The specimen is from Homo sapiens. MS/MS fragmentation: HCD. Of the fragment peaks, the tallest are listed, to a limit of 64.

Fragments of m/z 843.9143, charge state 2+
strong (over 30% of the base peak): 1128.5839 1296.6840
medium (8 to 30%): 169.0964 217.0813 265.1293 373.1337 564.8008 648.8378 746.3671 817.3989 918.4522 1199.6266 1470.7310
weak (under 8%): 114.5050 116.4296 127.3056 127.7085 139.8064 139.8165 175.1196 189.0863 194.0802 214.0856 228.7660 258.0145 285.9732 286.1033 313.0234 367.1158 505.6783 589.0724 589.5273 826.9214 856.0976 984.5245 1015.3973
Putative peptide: SQ[Deamidated]SSPAPLTAAEEELR
Confidence in the match: near certain, 99%
Elemental formula: C70H115N19O29 | Monoisotopic mass: 1685.8108 Da | Protein match: Twinfilin-1 (TWF1, Q12792) | Taxon: Homo sapiens | Neutral mass: 1685.814 Da | Residues the ladder does not order: S1-Q2, P7-L8, A11-L15
Assignments: 1128.5839: y10, 1296.6840: y12, 564.8008: y10²⁺, 217.0813: b2, 648.8378: y12²⁺, 918.4522: y8, 746.3671: y6, 373.1337: b4-H2O, 169.0964: int. PA, 817.3989: y7, 1199.6266: y11, 1470.7310: y14, 286.1033: b3-H2O, 189.0863: a2, 175.1196: y1